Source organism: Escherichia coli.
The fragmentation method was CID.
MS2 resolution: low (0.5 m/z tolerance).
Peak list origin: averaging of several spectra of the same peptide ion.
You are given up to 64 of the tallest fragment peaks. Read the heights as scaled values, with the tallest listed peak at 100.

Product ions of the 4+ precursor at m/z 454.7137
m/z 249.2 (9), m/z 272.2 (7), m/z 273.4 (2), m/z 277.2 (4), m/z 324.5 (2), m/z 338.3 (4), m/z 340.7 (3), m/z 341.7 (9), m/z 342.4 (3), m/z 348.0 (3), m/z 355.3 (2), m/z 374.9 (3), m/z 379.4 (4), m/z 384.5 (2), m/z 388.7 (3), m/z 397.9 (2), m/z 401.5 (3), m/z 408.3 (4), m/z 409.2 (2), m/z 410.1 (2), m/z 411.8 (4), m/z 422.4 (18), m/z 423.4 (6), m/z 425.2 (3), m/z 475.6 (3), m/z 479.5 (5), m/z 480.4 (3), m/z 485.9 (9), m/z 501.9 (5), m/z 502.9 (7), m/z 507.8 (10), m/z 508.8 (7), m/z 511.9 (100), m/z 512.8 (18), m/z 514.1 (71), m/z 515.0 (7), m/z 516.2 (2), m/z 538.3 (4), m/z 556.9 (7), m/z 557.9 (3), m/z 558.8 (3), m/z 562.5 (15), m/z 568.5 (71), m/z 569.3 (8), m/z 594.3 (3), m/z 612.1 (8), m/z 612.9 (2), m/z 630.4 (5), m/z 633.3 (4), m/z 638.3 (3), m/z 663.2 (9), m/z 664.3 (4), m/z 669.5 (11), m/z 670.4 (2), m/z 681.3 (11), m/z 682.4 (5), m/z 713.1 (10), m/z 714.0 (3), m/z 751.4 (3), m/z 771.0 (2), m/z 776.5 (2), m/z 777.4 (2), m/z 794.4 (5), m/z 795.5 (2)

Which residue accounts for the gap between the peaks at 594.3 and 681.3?
For a gap of 87.0, the match is serine (S), with residue mass 87.0.

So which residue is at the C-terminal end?
Arginine, written R.

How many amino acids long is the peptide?
The peptide has 15 residues.

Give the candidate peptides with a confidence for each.
1. IYDSDSILSM(ox)HHEPR (prob. 99%)

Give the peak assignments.
511.9 = y8(2+), 514.1 = y13(3+), 568.5 = y9(2+) or y14(3+), 562.5 = b10-18(2+) or y14-18(3+), 669.5 = y11(2+), 681.3 = b6, 713.1 = y12(2+), 341.7 = y8(3+), 663.2 = b6-18, 249.2 = a2, 612.1 = y10(2+), 272.2 = y2, 682.4 = b6 iso1, 794.4 = b7, 538.3 = y4, 277.2 = b2, 664.3 = b6-18 iso1, 594.3 = b5, 795.5 = b7 iso1

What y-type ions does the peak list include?
y2, y4, y8, y10, y11, y12 and y13.